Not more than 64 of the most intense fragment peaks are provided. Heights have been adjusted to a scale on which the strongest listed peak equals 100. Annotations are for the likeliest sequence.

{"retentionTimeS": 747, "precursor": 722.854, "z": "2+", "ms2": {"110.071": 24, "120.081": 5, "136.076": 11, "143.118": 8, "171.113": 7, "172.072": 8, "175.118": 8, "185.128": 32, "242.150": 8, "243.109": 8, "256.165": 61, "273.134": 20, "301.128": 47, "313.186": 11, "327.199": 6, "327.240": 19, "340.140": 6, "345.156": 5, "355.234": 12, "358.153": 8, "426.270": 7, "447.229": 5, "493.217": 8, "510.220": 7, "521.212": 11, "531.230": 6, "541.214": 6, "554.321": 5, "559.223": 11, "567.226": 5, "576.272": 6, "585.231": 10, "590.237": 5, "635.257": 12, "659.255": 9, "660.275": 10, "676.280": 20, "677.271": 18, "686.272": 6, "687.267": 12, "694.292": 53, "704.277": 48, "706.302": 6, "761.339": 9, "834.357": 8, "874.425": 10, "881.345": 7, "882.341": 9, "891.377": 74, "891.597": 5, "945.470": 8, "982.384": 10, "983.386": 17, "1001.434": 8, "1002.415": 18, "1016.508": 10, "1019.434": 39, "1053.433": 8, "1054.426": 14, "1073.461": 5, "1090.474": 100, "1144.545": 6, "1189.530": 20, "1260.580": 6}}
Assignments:
mz,ion
143.118,int. AV-CO
171.113,int. AV
175.118,y_1
185.128,b_2
242.150,int. AAV
256.165,b_3
313.186,int. AAVA
327.240,a_4
355.234,b_4
426.270,b_5
447.229,y_4
510.220,y_9++
576.272,y_5
834.357,y_7
891.377,y_8
1001.434,y_9-H2O
1002.415,y_9-NH3
1019.434,y_9
1090.474,y_10
1189.530,y_11
1260.580,y_12
Call: LAAVAQGEEENASR (prob. 99%)
Modifications: none; Elemental formula: C58H97N19O24; Theoretical neutral mass: 1443.6954 Da; Intensity explained: 47%; Bonds covered: 9 of 13; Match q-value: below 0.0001; Organism: Homo sapiens; Neutral mass: 1443.693 Da; Residues the ladder does not order: L1-A2, N11-S13

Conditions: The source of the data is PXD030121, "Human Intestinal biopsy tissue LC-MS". Organism(s): Homo sapiens. Sample conditions: material: colon biopsy tissue; clinical group: severe ulcerative colitis; treatment: none (no infliximab history). Enzymatic digestion was performed using trypsin. Instrument: Orbitrap Exploris 480 (fragmentation by HCD).